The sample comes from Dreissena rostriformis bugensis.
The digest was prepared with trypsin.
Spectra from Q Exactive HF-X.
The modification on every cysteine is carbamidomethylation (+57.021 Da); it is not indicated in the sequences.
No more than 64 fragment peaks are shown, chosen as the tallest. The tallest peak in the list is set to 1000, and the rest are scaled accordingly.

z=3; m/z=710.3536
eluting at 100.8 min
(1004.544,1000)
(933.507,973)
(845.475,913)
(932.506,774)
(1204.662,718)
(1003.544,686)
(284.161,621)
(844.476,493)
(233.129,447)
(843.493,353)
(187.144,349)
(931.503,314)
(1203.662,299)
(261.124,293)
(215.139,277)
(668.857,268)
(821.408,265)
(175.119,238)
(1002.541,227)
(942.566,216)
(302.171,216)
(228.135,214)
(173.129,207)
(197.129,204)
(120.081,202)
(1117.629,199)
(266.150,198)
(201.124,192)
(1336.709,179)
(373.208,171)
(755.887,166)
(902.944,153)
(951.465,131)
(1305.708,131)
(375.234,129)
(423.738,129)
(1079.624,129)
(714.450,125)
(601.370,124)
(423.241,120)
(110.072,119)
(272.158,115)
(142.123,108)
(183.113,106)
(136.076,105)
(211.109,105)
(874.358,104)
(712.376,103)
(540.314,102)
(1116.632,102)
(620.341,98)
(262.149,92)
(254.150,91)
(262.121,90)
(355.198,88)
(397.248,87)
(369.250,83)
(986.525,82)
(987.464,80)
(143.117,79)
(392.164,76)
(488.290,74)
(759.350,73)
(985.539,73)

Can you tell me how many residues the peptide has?
Length: 18 residues.

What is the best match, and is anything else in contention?
1. INPYMSSPCHVEIILAER, almost certain, 99%

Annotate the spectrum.
175.119: y1+ +R
488.290: y4+ +LAE
601.370: y5+ +I
714.450: y6+ +I
843.493: y7+ +E
942.566: y8+ +V
1079.624: y9+ +H
540.314: y9++
620.341: y10++ +C
1336.709: y11+ +P
668.857: y11++
712.376: y12++ +S
755.887: y13++ +S
902.944: y15++ +YM
951.465: y16++ +P
228.135: b2+ +IN
821.408: b14++
211.109: b2-NH3+
392.164: int(PYM)
110.072: imm. H
136.076: imm. Y
Likely co-fragmented peptide: ITSLASPQMILSR (2+), giving b2+ 215.139, b3+ 302.171, y3+ 375.234, y7+ 844.476, y8+ 931.503, y9+ 1002.541